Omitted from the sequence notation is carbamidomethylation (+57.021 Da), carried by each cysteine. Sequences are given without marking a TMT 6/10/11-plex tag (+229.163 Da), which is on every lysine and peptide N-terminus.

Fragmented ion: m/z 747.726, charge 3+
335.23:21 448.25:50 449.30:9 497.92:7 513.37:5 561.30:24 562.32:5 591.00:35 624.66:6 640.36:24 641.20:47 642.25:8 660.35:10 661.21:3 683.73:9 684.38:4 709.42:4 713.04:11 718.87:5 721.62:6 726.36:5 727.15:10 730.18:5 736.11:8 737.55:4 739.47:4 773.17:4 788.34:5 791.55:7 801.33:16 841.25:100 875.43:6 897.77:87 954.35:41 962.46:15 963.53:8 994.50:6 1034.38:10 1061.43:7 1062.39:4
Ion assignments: [(335.23, "y2"), (448.25, "y3"), (449.30, "y3 13C"), (513.37, "b3"), (561.30, "y4"), (562.32, "y4 13C"), (591.00, "b8^2"), (640.36, "b9^2"), (641.20, "b4"), (642.25, "b4 13C"), (660.35, "y5"), (661.21, "y5 13C"), (683.73, "b10^2"), (727.15, "b11^2"), (788.34, "y6"), (791.55, "b12^2"), (801.33, "y13^2"), (841.25, "b13^2"), (875.43, "y7"), (897.77, "b14^2"), (954.35, "b15^2"), (962.46, "y8"), (963.53, "y8 13C"), (994.50, "b7"), (1034.38, "b16^2"), (1061.43, "y9"), (1062.39, "y9 13C")]
Leading candidate: DPAQPQQWVSSQVLLCR (secure, 99%)
Modifications: only the fixed ones | Monoisotopic mass: 2240.1575 Da | Matched intensity: 89% | Cleavages seen: 12 of 16 | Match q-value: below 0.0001 | Taxon: Mus musculus | Measured neutral mass: 2240.156 Da

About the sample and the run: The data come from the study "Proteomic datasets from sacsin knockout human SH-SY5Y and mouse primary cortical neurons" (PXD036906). Species sampled: Mus musculus. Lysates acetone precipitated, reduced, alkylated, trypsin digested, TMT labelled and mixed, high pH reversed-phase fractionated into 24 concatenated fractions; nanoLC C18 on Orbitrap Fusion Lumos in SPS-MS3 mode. The sample was digested using trypsin. Ions fragmented via CID. Fragment tolerance: 0.5 m/z.